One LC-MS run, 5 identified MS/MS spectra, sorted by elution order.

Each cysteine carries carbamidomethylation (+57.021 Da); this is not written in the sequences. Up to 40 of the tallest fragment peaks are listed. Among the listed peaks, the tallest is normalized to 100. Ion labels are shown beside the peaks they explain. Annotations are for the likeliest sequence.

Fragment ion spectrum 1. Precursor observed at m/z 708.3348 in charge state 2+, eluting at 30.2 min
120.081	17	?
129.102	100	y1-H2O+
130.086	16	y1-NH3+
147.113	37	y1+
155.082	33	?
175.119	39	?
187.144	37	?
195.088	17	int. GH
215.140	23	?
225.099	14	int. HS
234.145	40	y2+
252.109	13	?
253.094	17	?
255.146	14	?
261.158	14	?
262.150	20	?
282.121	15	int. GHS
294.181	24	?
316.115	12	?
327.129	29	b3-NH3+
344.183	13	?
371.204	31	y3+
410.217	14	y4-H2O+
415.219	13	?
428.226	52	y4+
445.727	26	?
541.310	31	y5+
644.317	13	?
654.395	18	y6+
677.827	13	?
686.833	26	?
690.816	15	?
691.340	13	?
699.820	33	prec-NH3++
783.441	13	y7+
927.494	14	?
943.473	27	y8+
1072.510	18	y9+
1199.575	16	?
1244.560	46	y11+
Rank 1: (carb)-KGDECELLGHSK
ID confidence: confident
Calculated monoisotopic mass: 1414.6511 Da; Bond coverage: 10 of 11; Measured neutral mass: 1414.655 Da

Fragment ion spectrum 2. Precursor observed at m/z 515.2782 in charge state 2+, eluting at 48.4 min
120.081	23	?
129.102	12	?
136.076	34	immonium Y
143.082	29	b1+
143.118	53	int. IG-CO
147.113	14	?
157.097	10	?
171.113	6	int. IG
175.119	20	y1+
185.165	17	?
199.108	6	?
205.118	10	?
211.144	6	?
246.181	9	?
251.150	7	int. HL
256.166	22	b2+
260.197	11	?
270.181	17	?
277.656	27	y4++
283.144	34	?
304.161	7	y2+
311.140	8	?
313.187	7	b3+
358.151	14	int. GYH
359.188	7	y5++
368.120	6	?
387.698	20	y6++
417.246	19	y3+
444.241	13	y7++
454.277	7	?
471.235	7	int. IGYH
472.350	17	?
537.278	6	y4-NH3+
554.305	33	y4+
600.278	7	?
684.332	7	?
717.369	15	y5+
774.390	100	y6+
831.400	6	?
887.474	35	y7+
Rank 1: (carb)-VIGYHLER
ID confidence: confident
Calculated monoisotopic mass: 1028.5403 Da; Bond coverage: 7 of 7; Measured neutral mass: 1028.542 Da

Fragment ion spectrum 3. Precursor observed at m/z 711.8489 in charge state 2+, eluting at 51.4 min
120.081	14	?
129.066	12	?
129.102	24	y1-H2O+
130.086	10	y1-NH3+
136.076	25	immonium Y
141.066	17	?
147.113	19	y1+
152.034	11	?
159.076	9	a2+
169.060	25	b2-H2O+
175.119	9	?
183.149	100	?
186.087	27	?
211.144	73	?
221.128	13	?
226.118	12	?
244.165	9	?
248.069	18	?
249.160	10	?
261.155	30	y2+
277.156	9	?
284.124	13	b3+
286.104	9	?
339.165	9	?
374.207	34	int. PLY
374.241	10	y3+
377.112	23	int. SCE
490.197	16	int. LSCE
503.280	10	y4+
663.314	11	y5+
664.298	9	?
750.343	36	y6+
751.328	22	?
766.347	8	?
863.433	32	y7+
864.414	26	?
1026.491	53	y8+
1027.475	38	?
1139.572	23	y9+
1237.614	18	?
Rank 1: GQ(deam)PLYLSCELNK
ID confidence: fairly confident
Also possible: GQPLYLSCELNK at M+1 [doubtful]
Either deamidation, or the instrument picked a heavier isotope.
Calculated monoisotopic mass: 1421.6861 Da; Bond coverage: 9 of 11; Measured neutral mass: 1421.683 Da

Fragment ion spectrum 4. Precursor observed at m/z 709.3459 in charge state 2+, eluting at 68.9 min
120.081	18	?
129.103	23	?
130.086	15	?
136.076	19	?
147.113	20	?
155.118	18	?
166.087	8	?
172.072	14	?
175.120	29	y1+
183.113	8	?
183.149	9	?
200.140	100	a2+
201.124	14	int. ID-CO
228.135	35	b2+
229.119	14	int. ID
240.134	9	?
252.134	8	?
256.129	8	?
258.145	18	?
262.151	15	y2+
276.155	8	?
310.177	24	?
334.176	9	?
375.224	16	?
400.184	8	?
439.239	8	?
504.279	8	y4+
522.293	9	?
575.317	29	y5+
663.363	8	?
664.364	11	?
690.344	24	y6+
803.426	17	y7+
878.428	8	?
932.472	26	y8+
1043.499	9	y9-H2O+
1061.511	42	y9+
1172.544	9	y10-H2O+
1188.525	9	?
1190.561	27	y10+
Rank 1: NLQ(deam)EEIDALESR
ID confidence: fairly confident
Calculated monoisotopic mass: 1416.6733 Da; Bond coverage: 9 of 11; Measured neutral mass: 1416.677 Da

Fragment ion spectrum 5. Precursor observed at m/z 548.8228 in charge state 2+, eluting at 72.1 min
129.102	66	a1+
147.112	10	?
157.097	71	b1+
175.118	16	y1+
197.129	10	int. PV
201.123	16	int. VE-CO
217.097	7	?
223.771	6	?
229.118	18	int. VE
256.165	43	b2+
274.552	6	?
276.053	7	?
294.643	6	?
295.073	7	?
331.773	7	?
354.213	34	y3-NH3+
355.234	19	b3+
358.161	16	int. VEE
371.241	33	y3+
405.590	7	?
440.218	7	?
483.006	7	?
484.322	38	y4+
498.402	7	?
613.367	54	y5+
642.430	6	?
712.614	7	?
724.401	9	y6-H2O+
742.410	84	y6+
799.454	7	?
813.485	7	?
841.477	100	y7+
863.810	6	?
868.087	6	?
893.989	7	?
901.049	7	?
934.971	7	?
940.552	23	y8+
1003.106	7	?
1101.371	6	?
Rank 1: (carb)-LVVEELPVR
ID confidence: confident
Calculated monoisotopic mass: 1095.6288 Da; Bond coverage: 7 of 8; Measured neutral mass: 1095.631 Da

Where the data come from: The sample material stems from Homo sapiens. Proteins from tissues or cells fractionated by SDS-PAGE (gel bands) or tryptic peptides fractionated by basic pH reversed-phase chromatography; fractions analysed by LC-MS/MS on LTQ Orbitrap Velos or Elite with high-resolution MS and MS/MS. Recorded for this sample: clinical group: histologically normal; time: adult; material: heart; extract: basic reversed-phase peptide fractionation; method: basic reversed-phase fractionation, LTQ Orbitrap Elite; fraction: 06. The proteins underwent trypsin digestion. The fragments were produced by HCD.